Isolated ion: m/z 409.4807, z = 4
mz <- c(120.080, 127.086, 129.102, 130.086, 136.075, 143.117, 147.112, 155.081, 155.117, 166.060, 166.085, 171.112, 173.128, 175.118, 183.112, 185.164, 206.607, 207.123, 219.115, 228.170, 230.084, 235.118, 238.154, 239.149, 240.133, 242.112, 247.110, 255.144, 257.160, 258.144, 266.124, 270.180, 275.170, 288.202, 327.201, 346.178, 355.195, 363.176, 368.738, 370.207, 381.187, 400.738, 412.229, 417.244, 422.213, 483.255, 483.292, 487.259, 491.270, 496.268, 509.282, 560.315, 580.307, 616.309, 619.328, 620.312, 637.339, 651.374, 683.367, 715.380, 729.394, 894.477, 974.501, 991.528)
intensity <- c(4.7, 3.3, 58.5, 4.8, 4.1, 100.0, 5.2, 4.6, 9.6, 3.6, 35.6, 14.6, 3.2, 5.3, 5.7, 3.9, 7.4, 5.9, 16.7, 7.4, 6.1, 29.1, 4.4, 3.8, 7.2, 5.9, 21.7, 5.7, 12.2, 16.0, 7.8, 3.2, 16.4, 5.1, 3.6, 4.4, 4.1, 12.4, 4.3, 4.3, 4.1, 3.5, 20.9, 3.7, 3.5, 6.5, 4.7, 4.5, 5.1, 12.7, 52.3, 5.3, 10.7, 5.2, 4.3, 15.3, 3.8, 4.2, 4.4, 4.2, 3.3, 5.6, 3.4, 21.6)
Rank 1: GLVM[+15.9949]VKPGSIQPHQK
Confidence in the match: 99%
Modified residues: oxidation on M4
Monoisotopic mass: 1633.8974 Da
Error: -2.3 ppm
Intensity explained: 77%
Bond coverage: 10 of 14
Source protein: Elongation factor Tu, mitochondrial (Tufm, Q8BFR5)
Taxon: Mus musculus
Neutral mass: 1633.894 Da
Explained peaks:
| m/z | ion |
|---|---|
| 143.12 | a2 |
| 129.10 | y1-18 |
| 509.28 | y4 |
| 235.12 | int. PH |
| 247.11 | int. VM[+15.9949] |
| 991.53 | y9 |
| 412.23 | y3 |
| 219.12 | int. VM[+15.9949]-28 |
| 275.17 | y2 |
| 258.14 | y2-17 |
| 620.31 | y5-17 |
| 171.11 | b2 |
| 496.27 | y9^2 |
| 363.18 | int. QPH |
| 257.16 | y2-18 |
| 580.31 | int. PGSIQP |
| 266.12 | int. HQ |
| 228.17 | int. VK |
| 483.26 | int. PGSIQ |
| 207.12 | int. PH-28 |
| 242.11 | int. PGS |
| 255.14 | y4^2 |
| 894.48 | y8 |
| 560.32 | y10^2 |
| 147.11 | y1 |
| 491.27 | b10-17^2 |
| 130.09 | y1-17 |
| 155.08 | int. PG |
| 487.26 | y9-18^2 |
| 346.18 | int. VM[+15.9949]V |
| 683.37 | y12^2 |
| 370.21 | int. KPGS |
| 355.20 | int. PGSI |
| 637.34 | y5 |
| 974.50 | y9-17 |
| 127.09 | int. PG-28 |
| 270.18 | b3 |

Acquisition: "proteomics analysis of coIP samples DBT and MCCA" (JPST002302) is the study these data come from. The sample was obtained from Mus musculus. Sample conditions: genotype: wild type; treatment: anti-DBT antibody pull-down. The peptides result from digestion with trypsin. Note that the data were acquired on Q Exactive with HCD fragmentation.